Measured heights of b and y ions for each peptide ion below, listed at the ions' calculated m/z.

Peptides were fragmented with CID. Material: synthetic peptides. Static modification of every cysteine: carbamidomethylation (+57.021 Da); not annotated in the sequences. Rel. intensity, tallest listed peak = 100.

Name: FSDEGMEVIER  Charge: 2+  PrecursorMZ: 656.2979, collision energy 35
235.108	9% (b2)
304.162	25% (y2)
323.182	1% (y5^2)
350.135	12% (b3)
417.213	52% (y7^2)
417.246	52% (y3)
479.177	26% (b4)
516.314	38% (y4)
536.199	8% (b5)
539.248	11% (y9^2)
582.764	7% (y10^2)
645.357	57% (y5)
667.239	7% (b6)
776.397	27% (y6)
796.282	15% (b7)
833.419	100% (y7)
895.350	26% (b8)
962.461	29% (y8)
1008.434	22% (b9)
1077.488	53% (y9)
1137.477	11% (b10)
1164.520	11% (y10)

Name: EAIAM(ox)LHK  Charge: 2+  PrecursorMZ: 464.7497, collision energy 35
147.113	20% (y1)
201.087	26% (b2)
272.649	1% (y4^2)
284.172	16% (y2)
308.168	14% (y5^2)
314.171	11% (b3)
364.710	66% (y6^2)
385.208	2% (b4)
391.697	1% (b7^2)
397.256	21% (y3)
400.228	26% (y7^2)
532.244	3% (b5)
544.291	31% (y4)
615.328	100% (y5)
645.328	4% (b6)
728.412	44% (y6)
782.387	33% (b7)
799.449	1% (y7)

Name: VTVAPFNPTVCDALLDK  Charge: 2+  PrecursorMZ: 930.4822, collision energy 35
262.140	1% (y2)
300.192	2% (b3)
371.229	9% (b4)
375.224	4% (y3)
468.282	1% (b5)
488.308	4% (y4)
559.345	5% (y5)
566.289	1% (y10^2)
615.350	2% (b6)
623.311	2% (y11^2)
674.372	5% (y6)
696.845	2% (y12^2)
729.393	15% (b7)
745.371	96% (y13^2)
780.890	53% (y14^2)
826.446	1% (b8)
830.424	15% (y15^2)
834.403	20% (y7)
880.948	2% (y16^2)
933.471	1% (y8)
1026.562	7% (b10)
1034.519	4% (y9)
1131.571	70% (y10)
1186.593	2% (b11)
1245.614	20% (y11)
1301.620	3% (b12)
1372.657	3% (b13)
1392.683	6% (y12)
1485.741	3% (b14)
1489.736	100% (y13)
1560.773	4% (y14)
1598.825	4% (b15)
1659.841	2% (y15)
1713.852	3% (b16)